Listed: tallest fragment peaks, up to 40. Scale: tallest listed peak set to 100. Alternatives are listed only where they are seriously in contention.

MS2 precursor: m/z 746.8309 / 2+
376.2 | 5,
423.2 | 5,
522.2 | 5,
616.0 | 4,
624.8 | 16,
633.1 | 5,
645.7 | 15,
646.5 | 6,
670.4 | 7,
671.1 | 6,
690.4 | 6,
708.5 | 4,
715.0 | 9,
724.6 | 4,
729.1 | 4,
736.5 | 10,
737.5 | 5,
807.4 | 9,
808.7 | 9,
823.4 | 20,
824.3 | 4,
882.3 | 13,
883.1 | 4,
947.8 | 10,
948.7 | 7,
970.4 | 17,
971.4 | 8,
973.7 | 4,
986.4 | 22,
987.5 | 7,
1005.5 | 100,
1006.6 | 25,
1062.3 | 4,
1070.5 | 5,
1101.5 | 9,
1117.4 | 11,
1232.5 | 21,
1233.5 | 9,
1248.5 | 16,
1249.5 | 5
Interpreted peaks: b3 = 376.2 | y3 = 423.2 | y4 = 522.2 | y10^2 = 624.8 | b5 = 670.4 | y11^2 = 690.4 | y6 = 736.5 | y6 M+1 = 737.5 | y7 = 823.4 | y7 M+1 = 824.3 | b8 = 971.4 | y8 = 986.4 | y8 M+1 = 987.5 | b9 = 1070.5 | y9 = 1117.4 | y10 = 1248.5 | y10 M+1 = 1249.5
Peptide candidates:
#1 LMMMYSDVVM[Oxidation]EK (0.99)
Precursor error: -0.6 ppm | Explained intensity: 34% | Bonds covered: 8 of 11 | Residues whose order the peaks leave open: D7-V8, M10-K12

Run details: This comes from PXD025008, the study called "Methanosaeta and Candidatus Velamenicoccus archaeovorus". Differential ultracentrifugation (10 000 S and 100 S), protein extraction, SDS-PAGE with 10 slices per lane, in-gel trypsin digestion, C18 ZipTip cleanup, Easy-nLC II nano-HPLC with LTQ Orbitrap Velos MS/MS. Sample conditions: run type: fraction series; organism: Methanosaeta and Candidatus Velamenicoccus archaeovorus (enrichment culture); material: cells; medium: methanogenic medium with limonene as carbon source; extract: 10 000 S pellet (10kS cells); fraction: gel slice 01. Digestion: trypsin. Instrument: LTQ Orbitrap Velos, CID. Expect fragment mass errors of up to 0.5 m/z.